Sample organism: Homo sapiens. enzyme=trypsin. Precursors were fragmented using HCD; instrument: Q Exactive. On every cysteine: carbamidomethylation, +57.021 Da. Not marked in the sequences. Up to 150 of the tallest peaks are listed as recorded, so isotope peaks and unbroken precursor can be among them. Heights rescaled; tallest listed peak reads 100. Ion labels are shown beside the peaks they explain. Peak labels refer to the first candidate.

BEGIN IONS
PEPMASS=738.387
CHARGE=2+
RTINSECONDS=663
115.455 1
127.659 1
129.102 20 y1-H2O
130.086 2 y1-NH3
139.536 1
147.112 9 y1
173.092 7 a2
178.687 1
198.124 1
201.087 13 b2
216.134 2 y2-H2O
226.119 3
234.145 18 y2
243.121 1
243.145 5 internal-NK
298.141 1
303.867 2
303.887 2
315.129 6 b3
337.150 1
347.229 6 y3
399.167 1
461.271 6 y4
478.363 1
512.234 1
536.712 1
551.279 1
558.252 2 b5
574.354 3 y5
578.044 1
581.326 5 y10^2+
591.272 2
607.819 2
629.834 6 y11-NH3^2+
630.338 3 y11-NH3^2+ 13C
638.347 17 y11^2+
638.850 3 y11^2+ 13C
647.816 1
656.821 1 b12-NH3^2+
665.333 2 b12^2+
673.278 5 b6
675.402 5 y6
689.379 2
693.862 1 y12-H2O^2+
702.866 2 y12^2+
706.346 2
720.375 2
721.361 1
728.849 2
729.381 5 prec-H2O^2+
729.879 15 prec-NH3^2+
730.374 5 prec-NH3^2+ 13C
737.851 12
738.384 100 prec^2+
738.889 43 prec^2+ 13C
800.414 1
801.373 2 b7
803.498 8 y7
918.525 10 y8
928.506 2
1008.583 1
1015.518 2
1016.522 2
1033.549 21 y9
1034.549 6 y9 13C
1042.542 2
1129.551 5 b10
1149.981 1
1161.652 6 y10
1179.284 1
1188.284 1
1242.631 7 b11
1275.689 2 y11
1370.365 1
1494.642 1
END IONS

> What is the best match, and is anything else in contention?
AENKDDKTLNLSK
P(correct): 0.99